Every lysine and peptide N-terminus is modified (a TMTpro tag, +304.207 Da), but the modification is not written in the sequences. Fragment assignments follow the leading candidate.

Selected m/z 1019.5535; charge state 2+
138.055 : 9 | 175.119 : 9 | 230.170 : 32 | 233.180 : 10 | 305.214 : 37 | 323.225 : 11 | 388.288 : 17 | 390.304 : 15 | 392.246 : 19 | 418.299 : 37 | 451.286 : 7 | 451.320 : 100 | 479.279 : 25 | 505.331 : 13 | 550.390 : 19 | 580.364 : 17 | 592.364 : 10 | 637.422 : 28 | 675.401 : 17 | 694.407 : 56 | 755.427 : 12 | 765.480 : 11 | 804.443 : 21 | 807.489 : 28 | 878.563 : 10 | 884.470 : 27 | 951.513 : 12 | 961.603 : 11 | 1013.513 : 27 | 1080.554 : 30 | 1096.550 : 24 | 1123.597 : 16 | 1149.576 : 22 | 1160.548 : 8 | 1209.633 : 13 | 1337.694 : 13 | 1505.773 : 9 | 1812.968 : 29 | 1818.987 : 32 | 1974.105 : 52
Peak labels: y1 +K (451.320), y2 +V (550.390), y3 +S (637.422), y4 +Q (765.480), y5 +L (878.563), b1 +L (418.299), b2 +S (505.331), b3 +S (592.364), b4 +Y (755.427), b5 +E (884.470), b6 +E (1013.513), b7 +M(ox) (1160.548), y6-CH4SO (961.603), b7-CH4SO (1096.550), b8-CH4SO (1209.633), b9-CH4SO (1337.694), a1 (390.304), whole tag (305.214)
Call: LSSYEEM(ox)LQSVK - near certain, 99%
Theoretical neutral mass: 2037.0949 Da; From protein: Exocyst complex component 1 (EXOC1, Q9NV70); Residues: 235-246; Species: Homo sapiens; Stretches of unproven order: none

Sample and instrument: Species: Homo sapiens. The proteins had been digested by trypsin. Mass spectrometer: Q Exactive HF-X. Charge deconvolution was applied to those fragments whose charge was readable.